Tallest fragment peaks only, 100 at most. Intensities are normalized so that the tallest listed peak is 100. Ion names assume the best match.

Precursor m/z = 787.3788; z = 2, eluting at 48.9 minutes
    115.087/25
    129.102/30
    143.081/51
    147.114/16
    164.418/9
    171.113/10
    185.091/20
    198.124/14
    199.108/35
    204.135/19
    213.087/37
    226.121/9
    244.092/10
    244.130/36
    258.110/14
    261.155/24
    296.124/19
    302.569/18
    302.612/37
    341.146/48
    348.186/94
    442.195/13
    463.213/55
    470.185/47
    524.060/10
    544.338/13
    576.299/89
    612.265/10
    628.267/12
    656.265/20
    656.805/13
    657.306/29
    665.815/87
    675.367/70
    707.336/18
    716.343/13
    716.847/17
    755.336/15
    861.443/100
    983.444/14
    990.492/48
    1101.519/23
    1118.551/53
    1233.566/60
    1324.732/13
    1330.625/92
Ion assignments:
  147.11 y1
  204.14 y2
  261.16 y3
  348.19 y4
  463.21 y5
  576.30 y6
  675.37 y7
  861.44 y8
  990.49 y9
  1118.55 y10
  1233.57 y11
  1330.63 y12
  665.82 y12++
  716.34 y13++
  143.08 b2
  244.13 b3
  129.10 y1-H2O
  1101.52 y10-NH3
  656.81 y12-H2O++
  657.31 y12-NH3++
  707.34 y13-H2O++
  226.12 b3-H2O
  115.09 a2
  171.11 internal-TP-CO
  185.09 internal-PN[Deamidated]-CO
  199.11 internal-TP
  213.09 internal-PN[Deamidated]
  244.09 internal-N[Deamidated]Q
  258.11 internal-QE
  341.15 internal-PN[Deamidated]Q
  442.20 internal-TPN[Deamidated]Q
  470.19 internal-PN[Deamidated]QE
  656.27 internal-PN[Deamidated]QEW
  755.34 internal-PN[Deamidated]QEWV
  716.85 y13++ 13C
Interpretation: AATPN[Deamidated]QEWVLDSGGK [0.95]
Modified residues: deamidation on N5; Elemental formula: C68H104N18O25; Explained intensity: 89%; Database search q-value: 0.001; Protein: T6SS Phospholipase effector Tle1-like catalytic domain-containing protein (ASPBRDRAFT_167625, A0A1L9V2E8); Residues: 372-386; Protein's organism: Aspergillus brasiliensis; Residues the ladder does not order: none

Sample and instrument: The material is from Aspergillus brasiliensis CBS 101740. Sample details: strain: CBS 101740; material: conidia; treatment: untreated control; dose: 0 J/cm2. Proteins were subjected to digestion with trypsin. Instrument of acquisition: Q Exactive HF.